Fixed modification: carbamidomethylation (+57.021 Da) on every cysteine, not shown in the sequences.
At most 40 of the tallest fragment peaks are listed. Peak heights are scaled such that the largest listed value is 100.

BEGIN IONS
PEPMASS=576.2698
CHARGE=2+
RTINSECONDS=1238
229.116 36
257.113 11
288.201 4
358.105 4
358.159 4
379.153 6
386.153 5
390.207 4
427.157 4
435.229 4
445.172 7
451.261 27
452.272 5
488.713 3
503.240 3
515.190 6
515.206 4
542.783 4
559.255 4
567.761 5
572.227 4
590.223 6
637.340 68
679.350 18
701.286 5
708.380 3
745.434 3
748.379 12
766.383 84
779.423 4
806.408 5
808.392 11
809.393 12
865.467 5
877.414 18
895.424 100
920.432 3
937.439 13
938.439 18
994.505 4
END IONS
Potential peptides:
#1 [Acetyl]-DVEEWYIR (85%)
#2 other (15%)
Elemental formula: C53H74N12O17
Mass error: -3.9 ppm
Explained intensity: 73%
Measured neutral mass: 1150.525 Da
Matched peaks:
mz,ion
229.116,a2
257.113,b2
288.201,y2
358.159,a3
386.153,b3
427.157,internal EEW-H2O
445.172,internal EEW
451.261,y3
515.206,b4
567.761,precursor-NH3++
637.340,y4
701.286,b5
748.379,y5-H2O
766.383,y5
877.414,y6-H2O
895.424,y6
994.505,y7

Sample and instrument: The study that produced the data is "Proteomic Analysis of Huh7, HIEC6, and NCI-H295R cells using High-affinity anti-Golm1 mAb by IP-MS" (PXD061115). Sample from Homo sapiens. Cell lysates immunoprecipitated with anti-Golm1 mAb or IgG on beads, eluted, digested for proteomics; LC-MS/MS on Bruker timsTOF. Digestion was done with trypsin. The measurements were made on Bruker Daltonics timsTOF series.